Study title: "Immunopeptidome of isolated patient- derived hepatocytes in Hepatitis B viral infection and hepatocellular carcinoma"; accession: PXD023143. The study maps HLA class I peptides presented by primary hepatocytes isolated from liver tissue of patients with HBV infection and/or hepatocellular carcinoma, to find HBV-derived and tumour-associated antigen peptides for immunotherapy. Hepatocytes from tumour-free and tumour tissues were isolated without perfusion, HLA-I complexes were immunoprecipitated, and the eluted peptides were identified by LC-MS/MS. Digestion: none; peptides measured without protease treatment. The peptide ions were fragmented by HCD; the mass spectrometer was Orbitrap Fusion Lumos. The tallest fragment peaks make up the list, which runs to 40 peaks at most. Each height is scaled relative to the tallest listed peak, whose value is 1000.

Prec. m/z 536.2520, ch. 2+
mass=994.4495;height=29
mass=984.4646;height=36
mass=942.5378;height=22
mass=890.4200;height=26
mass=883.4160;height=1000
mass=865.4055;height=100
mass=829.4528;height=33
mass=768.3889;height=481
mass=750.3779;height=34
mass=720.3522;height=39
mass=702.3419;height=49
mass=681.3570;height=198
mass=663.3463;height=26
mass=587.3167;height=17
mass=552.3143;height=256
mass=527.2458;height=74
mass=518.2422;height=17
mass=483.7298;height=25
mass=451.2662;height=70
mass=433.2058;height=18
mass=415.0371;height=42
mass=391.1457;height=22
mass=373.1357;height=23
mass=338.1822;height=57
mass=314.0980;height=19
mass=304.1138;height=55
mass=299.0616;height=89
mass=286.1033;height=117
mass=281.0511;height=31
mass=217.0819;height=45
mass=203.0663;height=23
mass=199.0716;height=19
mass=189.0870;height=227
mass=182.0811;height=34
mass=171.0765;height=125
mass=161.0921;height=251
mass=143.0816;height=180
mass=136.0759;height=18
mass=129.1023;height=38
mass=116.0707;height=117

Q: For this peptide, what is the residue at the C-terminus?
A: Residue: tyrosine (Y).

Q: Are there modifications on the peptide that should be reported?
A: No reportable modification.

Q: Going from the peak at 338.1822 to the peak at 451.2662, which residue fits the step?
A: Subtraction gives 113.0840, which matches the residue mass of leucine or isoleucine (L/I) (113.0841).

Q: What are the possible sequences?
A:
* STDSETLRY	0.99

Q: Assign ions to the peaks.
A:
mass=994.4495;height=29 none
mass=984.4646;height=36 y8
mass=942.5378;height=22 none
mass=890.4200;height=26 b8
mass=883.4160;height=1000 y7
mass=865.4055;height=100 y7-H2O
mass=829.4528;height=33 none
mass=768.3889;height=481 y6
mass=750.3779;height=34 y6-H2O
mass=720.3522;height=39 none
mass=702.3419;height=49 none
mass=681.3570;height=198 y5
mass=663.3463;height=26 y5-H2O
mass=587.3167;height=17 none
mass=552.3143;height=256 y4
mass=527.2458;height=74 parent-H2O 2+
mass=518.2422;height=17 none
mass=483.7298;height=25 y8-H2O 2+
mass=451.2662;height=70 y3
mass=433.2058;height=18 y7-H2O 2+
mass=415.0371;height=42 none
mass=391.1457;height=22 b4
mass=373.1357;height=23 b4-H2O
mass=338.1822;height=57 y2
mass=314.0980;height=19 none
mass=304.1138;height=55 b3
mass=299.0616;height=89 none
mass=286.1033;height=117 b3-H2O
mass=281.0511;height=31 none
mass=217.0819;height=45 TD internal
mass=203.0663;height=23 DS internal
mass=199.0716;height=19 TD-H2O internal
mass=189.0870;height=227 b2
mass=182.0811;height=34 y1
mass=171.0765;height=125 b2-H2O
mass=161.0921;height=251 a2
mass=143.0816;height=180 none
mass=136.0759;height=18 immonium Y
mass=129.1023;height=38 none
mass=116.0707;height=117 none

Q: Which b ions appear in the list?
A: b2, b3, b4 and b8.

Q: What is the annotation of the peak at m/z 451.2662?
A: The peak at m/z 451.2662 is the ion y3, which here means the last 3 residues (LRY), charge 1+.

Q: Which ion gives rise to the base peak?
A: m/z 883.4160 represents y7, namely the last 7 residues (DSETLRY), charge 1+.

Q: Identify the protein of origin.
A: Synaptotagmin-like protein 2 (SYTL2, Q9HCH5), residues 281 to 289.